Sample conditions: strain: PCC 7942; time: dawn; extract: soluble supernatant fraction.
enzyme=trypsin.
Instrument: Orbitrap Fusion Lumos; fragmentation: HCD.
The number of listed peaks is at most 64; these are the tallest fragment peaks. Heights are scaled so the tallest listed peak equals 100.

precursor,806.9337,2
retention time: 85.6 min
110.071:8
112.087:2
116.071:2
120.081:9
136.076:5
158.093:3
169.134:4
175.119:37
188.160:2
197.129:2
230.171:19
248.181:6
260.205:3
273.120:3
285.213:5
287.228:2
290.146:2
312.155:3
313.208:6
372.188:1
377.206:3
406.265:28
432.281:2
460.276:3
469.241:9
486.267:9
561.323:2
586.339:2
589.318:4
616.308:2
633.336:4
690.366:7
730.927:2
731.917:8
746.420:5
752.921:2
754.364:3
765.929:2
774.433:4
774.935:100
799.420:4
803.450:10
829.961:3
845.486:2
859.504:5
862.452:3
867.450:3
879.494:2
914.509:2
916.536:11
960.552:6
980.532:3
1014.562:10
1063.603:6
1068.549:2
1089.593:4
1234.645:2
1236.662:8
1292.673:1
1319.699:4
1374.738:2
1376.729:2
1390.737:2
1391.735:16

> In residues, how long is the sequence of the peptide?
11 residues.

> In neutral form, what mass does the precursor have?
First m/z − 1.00728, then × 2: 1611.853 Da.

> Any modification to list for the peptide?
Yes. Present: a TMT 6/10/11-plex tag on the N-terminus and oxidation on M1.

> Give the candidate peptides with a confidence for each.
(tmt)-M(ox)FETILFPVDR
Chance of being right: 99%
Alternatives: none in contention

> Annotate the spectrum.
112.087 → immonium R-NH3
120.081 → immonium F
158.093 → y1-NH3
175.119 → y1
230.171 → whole tag
273.120 → y2-NH3
290.146 → y2
312.155 → internal PVD
372.188 → y3-NH3
377.206 → b1
460.276 → b2-CH4SO
469.241 → y4-NH3
486.267 → y4
589.318 → b3-CH4SO
616.308 → y5-NH3
633.336 → y5
690.366 → b4-CH4SO
746.420 → y6
754.364 → b4
774.935 → precursor-CH4SO^2+
803.450 → b5-CH4SO
859.504 → y7
867.450 → b5
916.536 → b6-CH4SO
960.552 → y8
980.532 → b6
1063.603 → b7-CH4SO
1089.593 → y9
1236.662 → y10
1374.738 → b10-CH4SO

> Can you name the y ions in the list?
y1, y2, y4, y5, y6, y7, y8, y9 and y10.

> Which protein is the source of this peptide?
UspA domain-containing protein (Synpcc7942_1115, Q31P74), residues 1 to 11.

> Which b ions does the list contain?
b1, b4, b5 and b6.